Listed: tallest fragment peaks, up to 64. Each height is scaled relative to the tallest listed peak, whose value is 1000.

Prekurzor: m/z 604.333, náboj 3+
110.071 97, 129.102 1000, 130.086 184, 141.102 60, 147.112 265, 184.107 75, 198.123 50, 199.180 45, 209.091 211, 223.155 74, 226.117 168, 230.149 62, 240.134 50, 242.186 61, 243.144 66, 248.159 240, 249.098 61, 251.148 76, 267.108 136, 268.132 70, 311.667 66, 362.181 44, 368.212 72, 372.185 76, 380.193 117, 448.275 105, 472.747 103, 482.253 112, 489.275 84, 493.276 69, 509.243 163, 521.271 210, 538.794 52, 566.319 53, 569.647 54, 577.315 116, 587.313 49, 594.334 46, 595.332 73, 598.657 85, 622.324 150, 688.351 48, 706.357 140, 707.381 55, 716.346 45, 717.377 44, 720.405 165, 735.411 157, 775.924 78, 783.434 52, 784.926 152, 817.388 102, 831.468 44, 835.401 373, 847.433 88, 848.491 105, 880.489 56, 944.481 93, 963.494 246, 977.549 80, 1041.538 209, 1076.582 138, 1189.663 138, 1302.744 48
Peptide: NKEHILLKEEESLTK (firm, 99%)
Modifications: none; Elemental formula: C79H135N21O27; Monoisotopic mass: 1809.9836 Da; Share of listed intensity explained: 77%; Bonds covered: 13 of 14; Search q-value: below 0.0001; Order taken from the database: S12-L13
Peak assignments:
110.071 97 "Imm-H", 129.102 1000 "y1-H2O", 130.086 184 "y1-NH3", 141.102 60 "none", 147.112 265 "y1", 184.107 75 "none", 198.123 50 "none", 199.180 45 "none", 209.091 211 "none", 223.155 74 "HI-CO internal", 226.117 168 "b2-NH3", 230.149 62 "y2-H2O", 240.134 50 "none", 242.186 61 "LK internal", 243.144 66 "b2", 248.159 240 "y2", 249.098 61 "EH-H2O internal", 251.148 76 "HI internal", 267.108 136 "EH internal", 268.132 70 "none", 311.667 66 "b5++", 362.181 44 "EHI-H2O internal", 368.212 72 "b6++", 372.185 76 "b3", 380.193 117 "EHI internal", 448.275 105 "y4", 472.747 103 "none", 482.253 112 "y8++", 489.275 84 "none", 493.276 69 "EHIL internal", 509.243 163 "b4", 521.271 210 "none", 538.794 52 "y9++", 566.319 53 "y14+++", 569.647 54 "none", 577.315 116 "y5", 587.313 49 "none", 594.334 46 "a5", 595.332 73 "y10++", 598.657 85 "precursor-NH3+++", 622.324 150 "b5", 688.351 48 "y6-H2O", 706.357 140 "y6", 707.381 55 "none", 716.346 45 "none", 717.377 44 "none", 720.405 165 "y12++", 735.411 157 "b6", 775.924 78 "y13-H2O++", 783.434 52 "none", 784.926 152 "y13++", 817.388 102 "y7-H2O", 831.468 44 "b7-NH3", 835.401 373 "y7", 847.433 88 "none", 848.491 105 "b7", 880.489 56 "none", 944.481 93 "none", 963.494 246 "y8", 977.549 80 "none", 1041.538 209 "none", 1076.582 138 "y9", 1189.663 138 "y10", 1302.744 48 "y11"

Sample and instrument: For digestion, trypsin was used. The spectra come from Orbitrap Exploris 480, and fragmentation was by HCD.